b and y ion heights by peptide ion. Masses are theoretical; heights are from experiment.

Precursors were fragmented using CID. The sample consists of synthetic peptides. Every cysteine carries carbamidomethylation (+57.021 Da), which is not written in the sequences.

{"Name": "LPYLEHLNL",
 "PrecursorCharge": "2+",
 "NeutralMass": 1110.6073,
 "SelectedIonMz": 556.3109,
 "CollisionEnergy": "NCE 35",
 "peaks": {"211.144": [70, "b2"], "246.145": [70, "y2"], "248.648": [20, "y4^2"], "359.229": [30, "y3"], "374.207": [50, "b3"], "377.200": [20, "b6^2"], "433.742": [100, "b7^2"], "451.243": [110, "y7^2"], "487.292": [30, "b4"], "490.764": [939, "b8^2"], "496.288": [60, "y4"], "499.769": [999, "y8^2"], "616.334": [30, "b5"], "625.330": [70, "y5"], "738.414": [90, "y6"], "753.393": [100, "b6"], "866.477": [180, "b7"], "901.478": [200, "y7"], "980.520": [40, "b8"], "998.531": [60, "y8"]}}

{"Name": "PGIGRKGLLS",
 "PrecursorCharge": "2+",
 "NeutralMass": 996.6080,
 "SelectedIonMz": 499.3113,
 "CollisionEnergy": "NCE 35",
 "peaks": {"155.081": [30, "b2"], "219.134": [30, "y2"], "268.166": [20, "b3"], "389.239": [40, "y4"], "390.248": [120, "b8^2"], "422.274": [50, "y8^2"], "446.790": [999, "b9^2"], "450.785": [90, "y9^2"], "481.288": [90, "b5"], "517.334": [10, "y5"], "609.383": [30, "b6"], "666.405": [20, "b7"], "730.457": [70, "y7"], "779.489": [60, "b8"], "843.541": [20, "y8"], "892.573": [20, "b9"], "900.562": [30, "y9"]}}

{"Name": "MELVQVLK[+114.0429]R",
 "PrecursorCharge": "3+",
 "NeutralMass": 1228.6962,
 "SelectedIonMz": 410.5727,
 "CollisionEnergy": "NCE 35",
 "peaks": {"175.119": [90, "y1"], "209.132": [10, "y2^2"], "261.090": [390, "b2"], "265.674": [230, "y3^2"], "315.208": [110, "y4^2"], "374.174": [150, "b3"], "379.238": [140, "y5^2"], "417.257": [589, "y2"], "428.772": [150, "y6^2"], "473.243": [190, "b4"], "485.314": [999, "y7^2"], "528.299": [30, "b8^2"], "530.341": [599, "y3"], "549.835": [629, "y8^2"], "601.301": [549, "b5"], "629.409": [310, "y4"], "700.370": [270, "b6"], "757.468": [70, "y5"], "813.454": [10, "b7"]}}

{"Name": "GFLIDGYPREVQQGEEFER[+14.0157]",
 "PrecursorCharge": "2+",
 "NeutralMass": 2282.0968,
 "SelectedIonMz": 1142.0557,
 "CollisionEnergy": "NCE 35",
 "peaks": {"465.246": [20, "y3"], "594.288": [20, "y4"], "759.371": [30, "y12^2"], "780.352": [20, "y6"], "840.902": [20, "y13^2"], "869.413": [999, "y14^2"], "908.411": [10, "y7"], "926.927": [10, "y15^2"], "1019.531": [20, "b9"], "1036.469": [20, "y8"], "1040.011": [10, "y17^2"], "1247.642": [20, "b11"], "1264.580": [30, "y10"], "1375.700": [20, "b12"], "1503.759": [20, "b13"], "1689.823": [40, "b15"], "1818.866": [30, "b16"]}}

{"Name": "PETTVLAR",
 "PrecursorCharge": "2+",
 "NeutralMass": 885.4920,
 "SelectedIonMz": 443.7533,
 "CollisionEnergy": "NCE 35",
 "peaks": {"175.119": [110, "y1"], "227.103": [400, "b2"], "229.658": [10, "y4^2"], "246.156": [60, "y2"], "328.150": [160, "b3"], "330.706": [10, "y6^2"], "359.240": [190, "y3"], "395.227": [20, "y7^2"], "429.198": [100, "b4"], "458.309": [100, "y4"], "528.266": [50, "b5"], "559.356": [190, "y5"], "641.350": [20, "b6"], "660.404": [999, "y6"], "712.388": [30, "b7"], "789.446": [130, "y7"]}}

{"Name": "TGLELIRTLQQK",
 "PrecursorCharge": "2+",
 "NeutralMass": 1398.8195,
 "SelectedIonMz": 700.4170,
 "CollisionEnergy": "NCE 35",
 "peaks": {"272.160": [111, "b3"], "275.171": [111, "y2"], "387.235": [89, "y6^2"], "401.203": [200, "b4"], "403.230": [67, "y3"], "442.764": [44, "b8^2"], "499.306": [111, "b9^2"], "500.319": [244, "y8^2"], "514.287": [222, "b5"], "516.314": [155, "y4"], "563.335": [44, "b10^2"], "564.840": [511, "y9^2"], "617.362": [333, "y5"], "621.382": [422, "y10^2"], "627.371": [488, "b6"], "649.893": [333, "y11^2"], "773.463": [488, "y6"], "783.472": [311, "b7"], "884.520": [200, "b8"], "886.547": [422, "y7"], "997.604": [599, "b9"], "999.631": [333, "y8"], "1125.663": [999, "b10"], "1128.674": [178, "y9"], "1253.721": [355, "b11"]}}

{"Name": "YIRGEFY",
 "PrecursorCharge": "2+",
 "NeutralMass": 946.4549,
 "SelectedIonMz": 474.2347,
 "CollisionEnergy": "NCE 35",
 "peaks": {"182.081": [459, "y1"], "277.155": [81, "b2"], "329.150": [270, "y2"], "383.698": [189, "b6^2"], "433.256": [81, "b3"], "490.277": [27, "b4"], "515.214": [13, "y4"], "619.320": [324, "b5"], "671.315": [351, "y5"], "766.388": [999, "b6"], "784.399": [27, "y6"]}}

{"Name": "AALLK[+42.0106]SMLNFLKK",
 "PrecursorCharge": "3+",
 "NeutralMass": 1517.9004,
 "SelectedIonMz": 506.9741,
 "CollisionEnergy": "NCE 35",
 "peaks": {"256.166": [30, "b3"], "369.250": [20, "b4"], "447.267": [10, "y7^2"], "490.784": [80, "y8^2"], "492.781": [10, "b9^2"], "539.355": [20, "b5"], "575.836": [180, "y9^2"], "632.378": [360, "y10^2"], "688.920": [999, "y11^2"], "724.439": [90, "y12^2"]}}

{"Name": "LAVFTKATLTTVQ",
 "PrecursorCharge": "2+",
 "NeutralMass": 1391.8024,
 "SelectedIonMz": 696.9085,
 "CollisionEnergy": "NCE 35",
 "peaks": {"246.145": [120, "y2"], "284.197": [60, "b3"], "347.193": [150, "y3"], "431.265": [30, "b4"], "448.240": [689, "y4"], "523.816": [20, "b10^2"], "532.313": [80, "b5"], "555.314": [70, "y10^2"], "561.324": [320, "y5"], "574.340": [210, "b11^2"], "604.848": [90, "y11^2"], "623.874": [250, "b12^2"], "640.366": [60, "y12^2"], "660.408": [140, "b6"], "662.372": [140, "y6"], "731.445": [150, "b7"], "733.409": [80, "y7"], "832.493": [400, "b8"], "861.504": [60, "y8"], "945.577": [999, "b9"], "962.552": [110, "y9"], "1046.625": [509, "b10"], "1109.620": [110, "y10"], "1147.672": [340, "b11"], "1208.688": [10, "y11"], "1246.741": [809, "b12"]}}

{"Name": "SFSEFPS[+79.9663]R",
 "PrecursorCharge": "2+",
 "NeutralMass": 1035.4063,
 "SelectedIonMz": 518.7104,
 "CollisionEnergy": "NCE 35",
 "peaks": {"175.119": [150, "y1"], "235.108": [450, "b2"], "322.140": [120, "b3"], "342.117": [110, "y2"], "358.144": [40, "y5^2"], "401.660": [240, "y6^2"], "439.170": [390, "y3"], "451.182": [310, "b4"], "475.194": [300, "y7^2"], "586.238": [460, "y4"], "598.251": [280, "b5"], "695.304": [70, "b6"], "715.281": [120, "y5"], "802.313": [999, "y6"], "862.302": [60, "b7"], "949.382": [10, "y7"]}}

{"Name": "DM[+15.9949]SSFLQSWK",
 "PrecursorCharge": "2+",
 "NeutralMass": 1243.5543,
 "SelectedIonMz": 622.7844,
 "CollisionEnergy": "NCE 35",
 "peaks": {"263.070": [260, "b2"], "333.192": [90, "y2"], "350.102": [80, "b3"], "420.224": [460, "y3"], "437.134": [40, "b4"], "491.753": [20, "y8^2"], "548.283": [360, "y4"], "565.271": [70, "y9^2"], "584.202": [70, "b5"], "661.367": [310, "y5"], "697.286": [150, "b6"], "808.435": [360, "y6"], "825.345": [220, "b7"], "895.467": [350, "y7"], "912.377": [80, "b8"], "982.499": [999, "y8"], "1098.456": [130, "b9"]}}